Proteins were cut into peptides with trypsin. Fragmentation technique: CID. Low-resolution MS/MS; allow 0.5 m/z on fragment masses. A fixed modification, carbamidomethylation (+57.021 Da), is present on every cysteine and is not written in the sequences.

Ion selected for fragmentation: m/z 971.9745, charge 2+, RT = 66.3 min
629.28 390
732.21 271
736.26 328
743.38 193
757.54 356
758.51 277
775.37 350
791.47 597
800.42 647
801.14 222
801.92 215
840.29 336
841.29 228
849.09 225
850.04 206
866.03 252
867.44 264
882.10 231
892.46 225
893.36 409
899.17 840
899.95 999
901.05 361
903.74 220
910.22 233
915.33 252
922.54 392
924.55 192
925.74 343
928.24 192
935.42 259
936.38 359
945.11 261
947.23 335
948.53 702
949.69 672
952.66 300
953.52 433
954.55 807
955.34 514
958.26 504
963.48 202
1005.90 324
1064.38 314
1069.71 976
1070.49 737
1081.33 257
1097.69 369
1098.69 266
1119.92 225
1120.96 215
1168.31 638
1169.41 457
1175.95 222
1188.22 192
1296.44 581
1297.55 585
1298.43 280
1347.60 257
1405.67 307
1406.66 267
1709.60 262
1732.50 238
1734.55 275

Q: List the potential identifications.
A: DFVATLQSDSFQQEISK (very strong, 99%)

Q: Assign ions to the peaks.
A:
m/z 732.21: y6
m/z 1081.33: y9
m/z 1168.31: y10
m/z 1296.44: y11
m/z 791.47: y14^2
m/z 775.37: b7
m/z 1064.38: b10
m/z 1709.60: b15
m/z 629.28: b6-H2O
m/z 1169.41: y10+i
m/z 1297.55: y11+i

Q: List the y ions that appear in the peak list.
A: y6, y9, y10, y11 and y14.

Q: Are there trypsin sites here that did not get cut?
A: None present.